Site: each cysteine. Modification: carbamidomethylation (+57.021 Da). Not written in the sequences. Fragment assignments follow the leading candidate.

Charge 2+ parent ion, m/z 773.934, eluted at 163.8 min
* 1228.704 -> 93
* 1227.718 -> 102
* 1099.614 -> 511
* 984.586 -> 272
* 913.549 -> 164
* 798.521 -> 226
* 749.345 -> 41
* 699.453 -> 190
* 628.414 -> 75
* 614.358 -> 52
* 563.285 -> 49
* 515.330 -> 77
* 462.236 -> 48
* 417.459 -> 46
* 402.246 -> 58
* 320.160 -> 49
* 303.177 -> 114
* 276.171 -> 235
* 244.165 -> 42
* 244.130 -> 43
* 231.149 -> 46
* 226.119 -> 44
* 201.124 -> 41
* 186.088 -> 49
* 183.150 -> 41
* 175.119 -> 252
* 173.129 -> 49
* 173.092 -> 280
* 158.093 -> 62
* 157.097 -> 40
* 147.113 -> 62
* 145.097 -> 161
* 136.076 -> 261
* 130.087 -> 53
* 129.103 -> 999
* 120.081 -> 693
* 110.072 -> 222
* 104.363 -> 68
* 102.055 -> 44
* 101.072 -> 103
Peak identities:
* 129.103 = internal VG-CO
* 120.081 = imm(F)
* 1099.614 = y11
* 173.092 = b2
* 984.586 = y10
* 175.119 = y1
* 276.171 = internal FK
* 798.521 = y8
* 699.453 = y7
* 913.549 = y9
* 145.097 = a2
* 303.177 = y3
* 1227.718 = y12
* 515.330 = y5
* 628.414 = y6
* 158.093 = y1-NH3
* 402.246 = y4
* 614.358 = y12++
* 563.285 = b5
* 320.160 = b3
* 462.236 = internal AFKD
* 244.130 = internal KD
* 749.345 = b7
* 157.097 = internal VG
Suggested sequence: TAFKDADVALLVGAR
Assignment confidence: 99%
Modifications: none
Explained intensity: 79%
Cleavages seen: 12 of 14
Precursor neutral mass: 1545.853 Da
Residues whose order the peaks leave open: T1-A2, G13-A14

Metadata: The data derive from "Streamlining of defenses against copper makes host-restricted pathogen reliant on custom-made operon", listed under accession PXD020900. The biological source of the sample is Bordetella bronchiseptica. Experimental condition: material: cells; medium: Stainer-Scholte medium. Digestion protease: trypsin. Spectrometer: Q Exactive.